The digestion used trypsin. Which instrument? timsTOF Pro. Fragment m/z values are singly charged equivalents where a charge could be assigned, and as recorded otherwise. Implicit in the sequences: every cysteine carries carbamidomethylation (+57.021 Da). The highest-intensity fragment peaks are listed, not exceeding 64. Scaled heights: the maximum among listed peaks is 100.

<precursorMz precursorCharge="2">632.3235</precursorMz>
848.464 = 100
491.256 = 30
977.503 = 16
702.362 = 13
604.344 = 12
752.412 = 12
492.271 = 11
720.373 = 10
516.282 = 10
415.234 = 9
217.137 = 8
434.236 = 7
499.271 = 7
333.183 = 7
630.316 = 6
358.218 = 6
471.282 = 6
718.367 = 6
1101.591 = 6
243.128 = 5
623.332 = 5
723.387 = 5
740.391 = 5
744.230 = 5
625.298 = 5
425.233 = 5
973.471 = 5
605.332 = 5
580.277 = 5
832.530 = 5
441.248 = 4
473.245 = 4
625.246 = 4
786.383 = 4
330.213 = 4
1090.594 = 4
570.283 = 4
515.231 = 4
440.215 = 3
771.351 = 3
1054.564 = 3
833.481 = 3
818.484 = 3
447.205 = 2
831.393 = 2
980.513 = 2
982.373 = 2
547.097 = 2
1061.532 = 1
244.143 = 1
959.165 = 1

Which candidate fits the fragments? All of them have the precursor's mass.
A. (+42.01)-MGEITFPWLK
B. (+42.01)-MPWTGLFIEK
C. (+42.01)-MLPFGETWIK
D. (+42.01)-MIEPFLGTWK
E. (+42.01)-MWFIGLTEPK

Which one? D, (+42.01)-MIEPFLGTWK.

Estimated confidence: 99%
Peak identities:
434.24 → y3
491.26 → y4
604.34 → y5
848.46 → y7
977.50 → y8
1090.59 → y9
473.25 → y4-H2O
415.23 → internal PFLG
516.28 → internal PFLGT
702.36 → internal PFLGTW